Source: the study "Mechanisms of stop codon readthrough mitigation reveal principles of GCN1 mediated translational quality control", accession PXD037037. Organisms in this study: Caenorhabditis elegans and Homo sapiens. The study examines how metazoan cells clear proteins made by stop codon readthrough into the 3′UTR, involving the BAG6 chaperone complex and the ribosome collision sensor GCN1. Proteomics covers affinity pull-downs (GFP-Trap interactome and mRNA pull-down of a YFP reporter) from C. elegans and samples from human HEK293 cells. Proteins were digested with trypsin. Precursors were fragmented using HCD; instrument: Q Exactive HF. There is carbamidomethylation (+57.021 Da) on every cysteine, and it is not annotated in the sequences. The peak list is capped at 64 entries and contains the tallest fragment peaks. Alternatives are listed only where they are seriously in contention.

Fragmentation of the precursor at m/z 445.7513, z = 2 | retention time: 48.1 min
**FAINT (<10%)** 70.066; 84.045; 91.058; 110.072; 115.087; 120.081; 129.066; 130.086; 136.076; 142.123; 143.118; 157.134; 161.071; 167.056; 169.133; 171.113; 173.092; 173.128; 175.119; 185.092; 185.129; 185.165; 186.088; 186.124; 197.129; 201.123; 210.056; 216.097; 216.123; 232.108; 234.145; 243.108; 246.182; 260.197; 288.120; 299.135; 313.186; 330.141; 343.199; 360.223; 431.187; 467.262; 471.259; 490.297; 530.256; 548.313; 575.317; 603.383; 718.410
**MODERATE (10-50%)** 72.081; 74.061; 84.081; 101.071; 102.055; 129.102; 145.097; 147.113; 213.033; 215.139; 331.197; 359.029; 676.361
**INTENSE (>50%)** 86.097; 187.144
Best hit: TADLTITR, probability 0.75
Identified fragments:
mz,ion
175.119,y1
490.297,y4
603.383,y5
718.410,y6
173.092,b2
288.120,b3
74.061,a1
145.097,a2
86.097,imm. L/I